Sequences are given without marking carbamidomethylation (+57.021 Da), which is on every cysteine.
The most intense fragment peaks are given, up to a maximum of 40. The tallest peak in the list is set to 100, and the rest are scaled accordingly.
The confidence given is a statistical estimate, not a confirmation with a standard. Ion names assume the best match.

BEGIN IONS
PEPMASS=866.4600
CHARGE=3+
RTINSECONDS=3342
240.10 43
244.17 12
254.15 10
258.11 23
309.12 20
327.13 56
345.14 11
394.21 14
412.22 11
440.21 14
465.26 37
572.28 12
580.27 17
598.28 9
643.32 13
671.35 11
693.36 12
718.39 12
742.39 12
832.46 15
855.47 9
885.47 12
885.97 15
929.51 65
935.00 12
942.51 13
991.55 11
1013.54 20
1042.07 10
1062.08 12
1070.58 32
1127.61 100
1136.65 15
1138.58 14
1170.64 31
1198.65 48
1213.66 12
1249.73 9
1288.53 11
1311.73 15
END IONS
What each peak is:
832.46,y8
929.51,y9 +P
465.26,y9 2+
1127.61,y11 +PT
1198.65,y12 +A
1311.73,y13 +L
885.47,y17 2+
935.00,y18 2+ +V
991.55,y19 2+ +L
1042.07,y20 2+ +T
1070.58,y21 2+ +G
1170.64,y23 2+ +SL
258.11,b2 +EQ
345.14,b3 +S
718.39,y7-NH3
1013.54,y10-NH3
240.10,b2-H2O
327.13,b3-H2O
440.21,b4-H2O
598.28,b6-H2O
885.97,y17 2+ isotope
Putative peptide: EQSLGTLVSFSHLAPTPPGMTVTVK (0.99)
PTMs: none; Backbone bonds with an ion: 12 of 24; Protein: Thioesterase (H16_A0188, Q0KF81); Observed mass: 2596.358 Da; Order not fixed by the main ion series: E1-Q2, S9-H12, P15-T16, P18-K25

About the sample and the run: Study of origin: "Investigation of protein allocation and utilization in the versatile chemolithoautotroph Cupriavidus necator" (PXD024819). Taxon: Cupriavidus necator H16. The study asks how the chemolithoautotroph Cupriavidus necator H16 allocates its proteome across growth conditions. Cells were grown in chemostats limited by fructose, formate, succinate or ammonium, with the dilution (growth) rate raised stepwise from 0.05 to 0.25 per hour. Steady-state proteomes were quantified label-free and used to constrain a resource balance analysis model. Sample details: strain: H16 (DSM 428); genome: GCA_000009285.2; material: whole cells; setting: chemostat steady state; medium: minimal medium, ammonium limitation (fructose carbon source); dilution rate: 0.25 per hour. The protein sample was treated with trypsin for digestion. Measured on Q Exactive HF (HCD).